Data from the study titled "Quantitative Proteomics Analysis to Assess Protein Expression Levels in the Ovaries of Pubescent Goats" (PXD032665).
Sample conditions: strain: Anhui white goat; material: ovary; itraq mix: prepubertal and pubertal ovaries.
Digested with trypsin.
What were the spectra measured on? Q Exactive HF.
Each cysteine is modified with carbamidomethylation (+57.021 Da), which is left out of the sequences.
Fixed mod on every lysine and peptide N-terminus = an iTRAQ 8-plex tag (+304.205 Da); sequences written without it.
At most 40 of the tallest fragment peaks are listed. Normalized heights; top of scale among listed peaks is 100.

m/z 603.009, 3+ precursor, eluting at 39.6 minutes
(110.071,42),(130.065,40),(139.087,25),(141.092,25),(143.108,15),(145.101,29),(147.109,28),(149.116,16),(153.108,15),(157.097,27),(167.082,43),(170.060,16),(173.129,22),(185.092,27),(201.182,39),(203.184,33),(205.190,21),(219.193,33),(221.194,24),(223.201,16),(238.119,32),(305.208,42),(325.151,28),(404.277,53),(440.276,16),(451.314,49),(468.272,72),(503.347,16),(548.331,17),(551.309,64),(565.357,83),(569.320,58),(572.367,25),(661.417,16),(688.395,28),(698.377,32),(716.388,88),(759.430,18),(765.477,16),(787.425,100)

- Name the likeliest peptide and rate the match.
  YTFAPSASLNK
Reliability: almost certain
Competing matches: none

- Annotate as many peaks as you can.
  787.425 is b4; 716.388 is b3; 565.357 is y2; 468.272 is b1; 551.309 is b2-H2O; 569.320 is b2; 451.314 is y1; 167.082 is int(PS-H2O); 305.208 is whole tag; 698.377 is b3-H2O; 688.395 is a3; 157.097 is int(PS-CO); 185.092 is int(PS); 759.430 is a4; 548.331 is y2-NH3; 765.477 is y4; 661.417 is y3-NH3; 440.276 is a1

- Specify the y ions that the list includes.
  y1, y2 and y4.

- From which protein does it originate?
  PDZ and LIM domain protein 7 (PDLIM7, A0A452E9M3), residues 151 to 161; number of other genes with the same peptide: 1.

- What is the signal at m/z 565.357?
  Ion: y2. m/z: 565.357. Corresponds to the last 2 residues (NK), charge 1+.